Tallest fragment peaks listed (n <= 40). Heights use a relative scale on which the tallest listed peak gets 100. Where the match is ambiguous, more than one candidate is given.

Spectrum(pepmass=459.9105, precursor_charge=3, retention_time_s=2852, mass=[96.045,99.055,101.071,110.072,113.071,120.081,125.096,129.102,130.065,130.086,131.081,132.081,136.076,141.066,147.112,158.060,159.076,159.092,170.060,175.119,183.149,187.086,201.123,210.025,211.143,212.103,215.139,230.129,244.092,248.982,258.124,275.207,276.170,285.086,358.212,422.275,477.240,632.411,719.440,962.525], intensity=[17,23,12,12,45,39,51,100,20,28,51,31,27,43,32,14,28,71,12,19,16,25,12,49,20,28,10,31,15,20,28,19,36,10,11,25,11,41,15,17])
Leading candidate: GTAWDQSPIFKK
Posterior probability: 50%
Not ruled out: GTAWDQSPLFKK 50%
Mass alone cannot separate the I and L versions.
Measured neutral mass: 1376.710 Da
Peak assignments (best match): 129.102 (y1-H2O), 159.092 (immonium W), 131.081 (a2), 141.066 (b2-H2O), 632.411 (y5), 120.081 (immonium F), 147.112 (y1), 130.086 (y1-NH3), 212.103 (b3-H2O), 159.076 (b2), 422.275 (y3), 275.207 (y2), 962.525 (y8), 719.440 (y6), 101.071 (immonium Q), 358.212 (PIF internal)

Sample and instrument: The enzyme used for digestion was trypsin. Acquired on Q Exactive with HCD.